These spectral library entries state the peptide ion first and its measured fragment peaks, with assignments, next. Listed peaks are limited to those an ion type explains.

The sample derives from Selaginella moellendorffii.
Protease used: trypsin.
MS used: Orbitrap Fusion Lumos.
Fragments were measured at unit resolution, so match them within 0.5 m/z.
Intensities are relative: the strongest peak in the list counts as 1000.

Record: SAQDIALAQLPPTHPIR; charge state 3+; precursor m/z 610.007
	465.95=79 [y8++]
	515.31=163 [b5]
	529.98=91 [y9++]
	557.54=554 [y15+++]
	565.63=266 [y10++]
	586.57=132 [b6]
	622.08=193 [y11++]
	657.76=1000 [y12++]
	699.55=66 [b7]
	771.80=723 [y14++]
	817.73=146 [y7]
	818.70=69 [y7 iso1]
	827.86=99 [b16++]
	835.82=675 [y15++]
	898.67=54 [b9]
	1011.78=370 [b10]
	1012.77=110 [b10 iso1]
ID confidence: 99%